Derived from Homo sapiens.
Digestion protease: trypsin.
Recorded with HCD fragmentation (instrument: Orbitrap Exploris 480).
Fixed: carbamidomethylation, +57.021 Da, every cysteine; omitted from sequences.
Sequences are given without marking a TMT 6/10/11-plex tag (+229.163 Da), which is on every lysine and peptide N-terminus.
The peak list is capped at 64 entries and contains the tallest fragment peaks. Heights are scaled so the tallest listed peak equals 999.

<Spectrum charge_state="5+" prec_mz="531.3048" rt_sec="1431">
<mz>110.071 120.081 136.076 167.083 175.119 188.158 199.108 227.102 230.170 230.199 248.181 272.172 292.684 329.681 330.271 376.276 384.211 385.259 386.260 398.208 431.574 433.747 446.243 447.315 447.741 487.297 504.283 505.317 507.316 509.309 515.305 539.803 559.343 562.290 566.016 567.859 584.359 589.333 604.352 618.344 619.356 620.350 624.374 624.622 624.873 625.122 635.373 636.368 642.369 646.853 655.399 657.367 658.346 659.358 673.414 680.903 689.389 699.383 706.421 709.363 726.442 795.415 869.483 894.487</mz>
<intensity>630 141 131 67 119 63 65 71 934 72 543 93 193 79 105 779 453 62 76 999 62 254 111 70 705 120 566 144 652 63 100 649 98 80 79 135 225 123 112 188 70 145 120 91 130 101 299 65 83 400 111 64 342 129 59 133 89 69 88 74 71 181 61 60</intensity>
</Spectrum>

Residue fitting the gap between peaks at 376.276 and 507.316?
The peaks are 131.040 apart, matching methionine (M) with residue mass 131.040.

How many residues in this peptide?
Number of residues: 17.

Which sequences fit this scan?
1) HYQHVLAVDPEKAAQMK - confident, 99%

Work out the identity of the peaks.
imm(H) (110.071), imm(Y) (136.076), internal-PE-28 (199.108), internal-PE (227.102), intact tag (230.170), b3(2+) (329.681), y1 (376.276), b4(2+) (398.208), b9(3+) (431.574), b5(2+) (447.741), b6(2+) (504.283), y2 (507.316), b7(2+) (539.803), y6-17(2+) (559.343), y6(2+) (567.859), internal-PEK (584.359), b8(2+) (589.333), y3-17 (618.344), y3 (635.373), b9(2+) (646.853), internal-PEKA (655.399), b3 (658.346), y8(2+) (680.903), y4-17 (689.389), internal-DPEK (699.383), y4 (706.421), b4 (795.415), b5 (894.487)

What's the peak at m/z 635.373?
m/z 635.373 is y3: the last 3 residues (QMK), charge 1+.

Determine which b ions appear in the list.
b3, b4, b5, b6, b7, b8 and b9.

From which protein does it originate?
Amyloid beta precursor like protein 2 (APLP2, Q06481), residues 510 to 526.

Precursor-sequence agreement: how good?
The calculated value is m/z 531.3038, and the resulting error is +1.9 ppm.